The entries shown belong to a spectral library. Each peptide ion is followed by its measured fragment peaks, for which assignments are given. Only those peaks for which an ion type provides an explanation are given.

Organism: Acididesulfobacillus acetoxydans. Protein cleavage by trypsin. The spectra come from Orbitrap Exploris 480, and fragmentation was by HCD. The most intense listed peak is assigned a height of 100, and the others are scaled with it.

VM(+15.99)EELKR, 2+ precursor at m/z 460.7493
> 674.386 / 100 "y5"
> 428.750 / 71 "precursor-CH4SO 2+"
> 411.215 / 64 "y6 2+"
> 175.120 / 33 "y1"
> 757.421 / 31 "y6-CH4SO"
> 379.216 / 24 "y6-CH4SO 2+"
> 545.343 / 24 "y4"
> 821.427 / 20 "y6"
> 416.302 / 19 "y3"
> 183.115 / 11 "b2-CH4SO"
> 247.113 / 10 "b2"
> 656.374 / 7 "y5-H2O"
> 303.217 / 7 "y2"
Match probability: 99%

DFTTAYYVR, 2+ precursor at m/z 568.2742
> 235.109 / 100 "a2"
> 873.452 / 77 "y7"
> 772.403 / 70 "y6"
> 671.355 / 54 "y5"
> 600.317 / 42 "y4"
> 263.104 / 25 "b2"
> 120.081 / 21 "imm F"
> 437.256 / 15 "y3"
> 175.122 / 13 "y1"
> 346.141 / 9 "b3-H2O"
> 185.093 / 9 "internal TT-H2O"
> 136.077 / 6 "imm Y"
> 364.154 / 6 "b3"
> 447.190 / 5 "b4-H2O"
> 203.104 / 4 "internal TT"
> 583.289 / 4 "y4-NH3"
> 420.228 / 4 "y3-NH3"
Match probability: 90%

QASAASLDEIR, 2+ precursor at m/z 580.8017
> 571.796 / 100 "precursor-H2O 2+"
> 732.392 / 89 "y6"
> 961.500 / 87 "y9"
> 803.429 / 66 "y7"
> 172.109 / 27 "a2"
> 341.147 / 25 "b4-NH3"
> 874.469 / 25 "y8"
> 645.358 / 23 "y5"
> 288.204 / 19 "y2"
> 200.104 / 19 "b2"
> 532.274 / 19 "y4"
> 182.093 / 18 "b2-H2O"
> 417.248 / 17 "y3"
> 1032.541 / 14 "y10"
> 175.120 / 13 "y1"
> 270.109 / 13 "b3-NH3"
> 159.077 / 9 "internal AS"
> 101.071 / 9 "a1"
> 340.166 / 9 "b4-H2O"
> 269.127 / 8 "b3-H2O"
> 183.077 / 7 "b2-NH3"
> 412.187 / 7 "b5-NH3"
> 855.396 / 6 "b9-H2O"
> 785.421 / 6 "y7-H2O"
Match probability: 99%